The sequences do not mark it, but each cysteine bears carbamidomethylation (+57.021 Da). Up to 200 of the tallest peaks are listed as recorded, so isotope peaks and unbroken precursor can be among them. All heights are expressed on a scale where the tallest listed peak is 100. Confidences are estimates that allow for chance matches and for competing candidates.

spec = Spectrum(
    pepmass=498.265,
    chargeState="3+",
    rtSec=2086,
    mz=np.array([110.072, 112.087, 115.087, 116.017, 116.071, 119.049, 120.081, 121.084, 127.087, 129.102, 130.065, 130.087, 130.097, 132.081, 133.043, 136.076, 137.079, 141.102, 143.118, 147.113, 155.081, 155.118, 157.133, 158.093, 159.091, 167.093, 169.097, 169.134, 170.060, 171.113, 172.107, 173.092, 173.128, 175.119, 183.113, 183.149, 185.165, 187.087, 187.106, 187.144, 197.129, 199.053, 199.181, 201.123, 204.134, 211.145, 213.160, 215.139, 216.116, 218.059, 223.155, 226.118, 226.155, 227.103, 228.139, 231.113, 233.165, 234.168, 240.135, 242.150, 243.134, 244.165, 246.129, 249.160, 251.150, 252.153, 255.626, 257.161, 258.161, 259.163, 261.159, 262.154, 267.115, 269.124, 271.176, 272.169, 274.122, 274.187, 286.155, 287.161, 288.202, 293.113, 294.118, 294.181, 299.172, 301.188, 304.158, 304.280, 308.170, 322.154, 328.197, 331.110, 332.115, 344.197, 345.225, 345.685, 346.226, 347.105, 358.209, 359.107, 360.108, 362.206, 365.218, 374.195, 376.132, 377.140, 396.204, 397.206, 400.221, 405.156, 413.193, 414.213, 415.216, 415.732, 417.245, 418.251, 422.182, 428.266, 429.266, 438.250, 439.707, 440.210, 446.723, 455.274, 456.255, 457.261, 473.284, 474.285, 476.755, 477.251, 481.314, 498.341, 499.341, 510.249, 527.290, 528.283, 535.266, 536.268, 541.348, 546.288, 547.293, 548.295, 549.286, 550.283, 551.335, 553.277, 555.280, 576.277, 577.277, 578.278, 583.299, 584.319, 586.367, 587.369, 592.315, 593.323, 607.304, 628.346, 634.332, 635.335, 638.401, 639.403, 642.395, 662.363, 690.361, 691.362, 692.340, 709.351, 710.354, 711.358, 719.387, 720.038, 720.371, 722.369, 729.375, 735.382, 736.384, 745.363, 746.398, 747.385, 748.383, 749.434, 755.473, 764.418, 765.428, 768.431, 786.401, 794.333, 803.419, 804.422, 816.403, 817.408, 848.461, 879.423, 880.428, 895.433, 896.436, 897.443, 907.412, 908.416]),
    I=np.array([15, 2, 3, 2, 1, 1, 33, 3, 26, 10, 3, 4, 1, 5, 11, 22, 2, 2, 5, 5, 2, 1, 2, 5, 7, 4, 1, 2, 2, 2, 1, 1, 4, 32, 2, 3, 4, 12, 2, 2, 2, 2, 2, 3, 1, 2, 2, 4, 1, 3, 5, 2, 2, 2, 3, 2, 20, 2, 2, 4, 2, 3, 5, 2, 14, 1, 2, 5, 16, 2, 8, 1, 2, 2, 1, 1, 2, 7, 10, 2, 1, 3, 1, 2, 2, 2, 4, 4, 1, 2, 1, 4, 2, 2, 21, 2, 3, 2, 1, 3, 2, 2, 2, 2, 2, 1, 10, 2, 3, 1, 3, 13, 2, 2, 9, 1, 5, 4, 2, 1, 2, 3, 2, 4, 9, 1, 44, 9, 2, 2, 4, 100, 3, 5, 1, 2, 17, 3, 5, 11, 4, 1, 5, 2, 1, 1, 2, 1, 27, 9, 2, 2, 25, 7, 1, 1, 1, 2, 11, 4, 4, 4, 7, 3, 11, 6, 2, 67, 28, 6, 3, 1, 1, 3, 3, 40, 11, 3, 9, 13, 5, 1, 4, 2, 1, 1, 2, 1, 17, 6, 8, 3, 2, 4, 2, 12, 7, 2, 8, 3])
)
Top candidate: HLYYLGCIQAVR
Confidence: high
Alternatives: none close
Mods: only the fixed ones
Molecular formula: C68H105N19O17S
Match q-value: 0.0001
From protein: PCI domain-containing protein (TGGT1_292220, A0A125YZM3)
Organism: Toxoplasma gondii
Neutral mass: 1491.773 Da
Residues the ladder does not order: H1-L2
Explained peaks: {"473.28": "y4", "175.12": "y1", "577.28": "b4", "586.37": "y5", "136.08": "imm Y", "345.23": "y3", "803.42": "y7", "110.07": "imm H", "251.15": "b2", "747.39": "b6", "414.21": "b3", "690.36": "b5", "133.04": "imm C(cam)", "396.20": "b3-H2O", "578.28": "b4 isotope", "474.29": "y4 isotope", "746.40": "y6", "456.26": "y4-NH3", "907.41": "b7", "274.19": "y2", "587.37": "y5 isotope", "804.42": "y7 isotope", "691.36": "b5 isotope", "549.29": "a4", "158.09": "y1-NH3", "257.16": "y2-NH3", "223.16": "a2", "748.38": "b6 isotope", "455.27": "y4-H2O", "879.42": "a7", "662.36": "a5", "346.23": "y3 isotope", "908.42": "b7 isotope", "729.38": "b6-H2O", "719.39": "a6", "345.69": "b5++", "415.22": "b3 isotope", "397.21": "b3-H2O isotope", "880.43": "a7 isotope", "137.08": "imm Y isotope", "299.17": "int. QAV", "374.20": "b6++", "112.09": "imm R-NH3", "328.20": "y3-NH3", "457.26": "y4-NH3 isotope", "252.15": "b2 isotope"}

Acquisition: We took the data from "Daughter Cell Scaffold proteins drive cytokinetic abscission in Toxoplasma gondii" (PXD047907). Organism of origin: Toxoplasma gondii GT1. Cleaved with trypsin. Acquisition was done on Q Exactive.